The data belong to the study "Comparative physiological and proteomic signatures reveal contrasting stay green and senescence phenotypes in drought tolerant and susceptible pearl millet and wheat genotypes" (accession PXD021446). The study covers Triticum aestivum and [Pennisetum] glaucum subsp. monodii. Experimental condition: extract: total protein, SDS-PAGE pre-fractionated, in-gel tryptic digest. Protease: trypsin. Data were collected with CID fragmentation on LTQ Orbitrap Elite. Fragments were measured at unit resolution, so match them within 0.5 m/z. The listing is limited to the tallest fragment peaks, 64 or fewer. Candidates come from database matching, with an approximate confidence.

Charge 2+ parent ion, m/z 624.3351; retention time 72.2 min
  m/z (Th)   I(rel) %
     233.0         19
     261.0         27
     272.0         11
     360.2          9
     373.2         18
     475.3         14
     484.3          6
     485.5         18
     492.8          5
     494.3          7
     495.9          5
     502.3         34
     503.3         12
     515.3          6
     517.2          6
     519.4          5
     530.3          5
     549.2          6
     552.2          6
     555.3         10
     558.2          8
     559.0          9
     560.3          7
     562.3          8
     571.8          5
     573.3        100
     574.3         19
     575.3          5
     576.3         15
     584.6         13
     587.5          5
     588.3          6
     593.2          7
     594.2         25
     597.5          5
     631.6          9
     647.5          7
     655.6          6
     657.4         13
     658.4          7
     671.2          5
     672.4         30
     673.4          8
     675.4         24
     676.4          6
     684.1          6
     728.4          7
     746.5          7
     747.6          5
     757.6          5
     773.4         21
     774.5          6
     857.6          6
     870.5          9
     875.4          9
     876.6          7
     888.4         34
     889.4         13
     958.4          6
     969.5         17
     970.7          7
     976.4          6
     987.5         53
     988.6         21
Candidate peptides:
1) IFVDTVAETPR (prob. 99%)
Precursor mass error: -0.1 ppm; Intensity explained: 70%; Backbone bonds with an ion: 8 of 10; Neutral mass: 1246.656 Da
Peak labels:
- b2, 261.0
- y2, 272.0
- b3, 360.2
- y3, 373.2
- b4, 475.3
- y4-H2O, 484.3
- y9^2, 494.3
- y4, 502.3
- y4 M+1, 503.3
- y5-H2O, 555.3
- y5, 573.3
- y5 M+1, 574.3
- b5, 576.3
- b6-H2O, 657.4
- b6-H2O M+1, 658.4
- y6, 672.4
- y6 M+1, 673.4
- b6, 675.4
- b6 M+1, 676.4
- b7-H2O, 728.4
- b7, 746.5
- y7, 773.4
- y7 M+1, 774.5
- b8, 875.4
- y8, 888.4
- y8 M+1, 889.4
- b9-H2O, 958.4
- y9-H2O, 969.5
- y9-H2O M+1, 970.7
- b9, 976.4
- y9, 987.5
- y9 M+1, 988.6